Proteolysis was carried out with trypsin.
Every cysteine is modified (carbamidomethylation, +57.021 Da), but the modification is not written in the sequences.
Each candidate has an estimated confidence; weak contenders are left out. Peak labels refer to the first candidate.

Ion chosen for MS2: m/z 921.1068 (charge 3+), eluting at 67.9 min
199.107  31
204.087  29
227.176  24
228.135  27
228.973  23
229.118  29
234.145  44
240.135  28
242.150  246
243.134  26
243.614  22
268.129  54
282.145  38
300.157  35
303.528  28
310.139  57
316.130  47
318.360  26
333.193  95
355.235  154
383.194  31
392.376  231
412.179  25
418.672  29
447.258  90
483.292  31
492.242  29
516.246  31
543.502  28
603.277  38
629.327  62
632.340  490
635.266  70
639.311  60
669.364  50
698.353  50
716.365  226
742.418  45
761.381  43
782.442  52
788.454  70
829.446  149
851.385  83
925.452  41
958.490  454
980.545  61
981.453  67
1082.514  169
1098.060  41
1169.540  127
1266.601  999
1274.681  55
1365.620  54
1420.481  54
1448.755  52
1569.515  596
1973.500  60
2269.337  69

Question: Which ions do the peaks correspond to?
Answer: [(1266.60, "y11"), (632.34, "y5"), (958.49, "b9"), (716.37, "b7"), (1082.51, "y9"), (829.45, "b8"), (1169.54, "y10"), (333.19, "y2"), (447.26, "int(GYIL)"), (635.27, "int(PSTGYE)"), (629.33, "int(PPTGYI)"), (698.35, "b7-H2O"), (761.38, "y6"), (603.28, "b6"), (282.15, "b3"), (300.16, "int(PTT)"), (516.25, "int(PPTGY)"), (199.11, "int(PT)"), (383.19, "b4"), (243.13, "int(LE)"), (227.18, "int(IL)")]

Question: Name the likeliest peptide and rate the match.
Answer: SPPTGYILEYCTLPSTGYEPTTWK (very high)

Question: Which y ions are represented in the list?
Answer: y2, y5, y6, y9, y10 and y11.

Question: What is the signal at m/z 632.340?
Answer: It is y5 at m/z 632.340: the last 5 residues (PTTWK), charge 1+.